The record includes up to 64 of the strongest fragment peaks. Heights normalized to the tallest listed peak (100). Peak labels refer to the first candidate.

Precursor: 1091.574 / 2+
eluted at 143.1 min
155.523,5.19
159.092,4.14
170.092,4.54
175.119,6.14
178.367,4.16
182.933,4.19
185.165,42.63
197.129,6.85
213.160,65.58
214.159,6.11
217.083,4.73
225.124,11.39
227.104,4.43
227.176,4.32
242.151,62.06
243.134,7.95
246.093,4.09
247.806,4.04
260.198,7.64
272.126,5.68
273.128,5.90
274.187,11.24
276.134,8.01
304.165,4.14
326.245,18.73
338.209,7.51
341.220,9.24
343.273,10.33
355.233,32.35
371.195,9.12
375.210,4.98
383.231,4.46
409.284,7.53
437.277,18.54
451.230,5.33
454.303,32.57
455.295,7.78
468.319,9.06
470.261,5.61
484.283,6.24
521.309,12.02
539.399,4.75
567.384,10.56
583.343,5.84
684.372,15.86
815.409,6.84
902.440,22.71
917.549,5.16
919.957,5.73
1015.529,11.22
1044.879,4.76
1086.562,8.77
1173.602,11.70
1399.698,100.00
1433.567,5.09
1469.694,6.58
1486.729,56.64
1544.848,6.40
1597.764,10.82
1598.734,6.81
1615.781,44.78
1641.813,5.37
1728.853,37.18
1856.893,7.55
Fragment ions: {"a2": 185.165, "b2": 213.160, "internal-ES": 217.083, "internal-LE-18": 225.124, "internal-PE": 227.104, "internal-IL": 227.176, "internal-LQ": 242.151, "internal-LE": 243.134, "y2": 260.198, "b3": 326.245, "internal-ILQ": 355.233, "internal-QLE": 371.195, "b4-17": 437.277, "b4": 454.303, "internal-ILQL": 468.319, "y4": 521.309, "b5": 567.384, "y5": 684.372, "y6": 815.409, "y7": 902.440, "y16-18^2": 919.957, "y8": 1015.529, "y9": 1086.562, "y10": 1173.602, "y12": 1399.698, "y13-17": 1469.694, "y13": 1486.729, "y14-18": 1597.764, "y14-17": 1598.734, "y14": 1615.781, "y15": 1728.853, "y16": 1856.893}
Putative IDs:
- VILQLESPESALSMYNFLK 90%
Modified residues: none; Chemical formula: C100H160N22O30S; Theoretical neutral mass: 2181.1391 Da; Bonds covered: 14 of 18; Stretches of unproven order: V1-I2, P8-E9, N16-F17, L18-K19

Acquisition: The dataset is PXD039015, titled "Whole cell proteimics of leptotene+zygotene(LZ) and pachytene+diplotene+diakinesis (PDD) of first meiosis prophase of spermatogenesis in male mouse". Derived from Mus musculus. Protease used: trypsin. The peptide ions were fragmented by HCD; the mass spectrometer was Q Exactive Plus.